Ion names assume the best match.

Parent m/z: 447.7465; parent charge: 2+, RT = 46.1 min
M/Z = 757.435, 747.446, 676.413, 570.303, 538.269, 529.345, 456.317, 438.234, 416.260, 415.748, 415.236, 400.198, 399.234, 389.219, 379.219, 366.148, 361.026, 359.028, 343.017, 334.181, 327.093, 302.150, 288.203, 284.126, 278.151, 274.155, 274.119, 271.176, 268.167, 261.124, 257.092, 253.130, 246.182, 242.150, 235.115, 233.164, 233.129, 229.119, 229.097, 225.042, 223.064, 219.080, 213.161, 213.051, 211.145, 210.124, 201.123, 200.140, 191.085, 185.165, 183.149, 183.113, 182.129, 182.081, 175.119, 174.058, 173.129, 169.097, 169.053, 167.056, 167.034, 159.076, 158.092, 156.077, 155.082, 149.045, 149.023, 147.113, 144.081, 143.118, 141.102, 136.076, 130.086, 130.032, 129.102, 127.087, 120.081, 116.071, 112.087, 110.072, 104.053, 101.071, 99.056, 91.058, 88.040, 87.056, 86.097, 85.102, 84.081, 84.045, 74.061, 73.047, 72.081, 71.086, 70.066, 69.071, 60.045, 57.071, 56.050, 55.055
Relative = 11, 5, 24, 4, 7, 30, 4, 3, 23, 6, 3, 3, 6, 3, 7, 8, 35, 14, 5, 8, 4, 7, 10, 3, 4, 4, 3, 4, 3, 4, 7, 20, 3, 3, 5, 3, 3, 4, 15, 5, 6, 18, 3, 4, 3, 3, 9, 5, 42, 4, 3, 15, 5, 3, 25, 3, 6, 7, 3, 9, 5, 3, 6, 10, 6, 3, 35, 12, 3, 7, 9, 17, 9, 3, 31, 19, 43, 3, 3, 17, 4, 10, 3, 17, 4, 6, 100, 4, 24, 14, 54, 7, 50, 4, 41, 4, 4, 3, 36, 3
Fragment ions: {"175.119": "y1", "288.203": "y2", "416.260": "y3", "529.345": "y4", "676.413": "y5", "747.446": "y6", "219.080": "b2", "366.148": "b3", "158.092": "y1-17", "271.176": "y2-17", "399.234": "y3-17", "155.082": "b2-64", "302.150": "b3-64", "415.236": "b4-64", "191.085": "a2", "415.748": "parent-64^2+", "389.219": "internal FLQ", "84.045": "imm. Q-17", "86.097": "imm. L/I", "101.071": "imm. Q", "104.053": "imm. M", "112.087": "imm. R-17", "120.081": "imm. F"}
Candidate: M[Oxidation]AFLQLR, 0.99
Mods: oxidation on M1
Theoretical neutral mass: 893.4793 Da
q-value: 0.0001
Taxon: Fructobacillus tropaeoli
Observed mass: 893.478 Da
Stretches of unproven order: none

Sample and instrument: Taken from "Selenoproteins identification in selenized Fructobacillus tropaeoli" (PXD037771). The biological material was derived from Fructobacillus tropaeoli. Cell-free extract separated by SEC (Superdex 200) with ICP-MS detection of Se; main peak collected, reduced (DTT), alkylated (iodoacetamide), trypsin digested on filter; nanoLC C18 90 min gradient, Q Exactive HF MS/MS. Recorded for this sample: strain: CRL 2034; material: cell-free extract; medium: MRSf; time: 24 h growth; extract: size-exclusion chromatography selenium peak fraction, trypsin digest. The protease used was trypsin. The instrument was Q Exactive HF, and the fragmentation method was HCD.